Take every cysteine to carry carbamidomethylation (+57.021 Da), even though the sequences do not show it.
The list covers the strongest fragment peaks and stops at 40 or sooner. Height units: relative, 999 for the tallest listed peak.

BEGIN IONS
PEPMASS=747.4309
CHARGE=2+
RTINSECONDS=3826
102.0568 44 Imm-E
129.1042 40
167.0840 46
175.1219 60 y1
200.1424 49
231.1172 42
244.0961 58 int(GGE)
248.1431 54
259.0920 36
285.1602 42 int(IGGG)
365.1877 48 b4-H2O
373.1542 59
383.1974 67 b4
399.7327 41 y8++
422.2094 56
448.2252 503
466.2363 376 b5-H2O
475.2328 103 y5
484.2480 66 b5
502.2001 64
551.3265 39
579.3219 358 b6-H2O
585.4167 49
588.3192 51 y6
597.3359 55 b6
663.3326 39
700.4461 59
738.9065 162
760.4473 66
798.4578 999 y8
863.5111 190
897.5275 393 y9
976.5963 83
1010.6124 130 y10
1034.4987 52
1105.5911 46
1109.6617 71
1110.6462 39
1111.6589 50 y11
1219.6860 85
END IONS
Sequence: [Gln->pyro-Glu]-QGLTTIVPIIGGGER (0.99)
PTMs: cyclisation to pyroglutamate on the N-terminus
Formula: C66H112N18O21
Intensity explained: 60%
Further peaks fit a co-eluting peptide: QFNEIYDLLAIR (2+), giving y5 585.4167, y6 700.4461, y7 863.5111, y8 976.5963, y10 1219.6860

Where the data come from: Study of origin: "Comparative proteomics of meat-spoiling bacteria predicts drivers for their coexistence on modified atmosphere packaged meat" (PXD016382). Recorded for this sample: material: bacterial cells; medium: meat simulation medium; time: exponential growth phase. Digestion protease: trypsin. MS/MS on Q Exactive HF-X, fragmentation by HCD.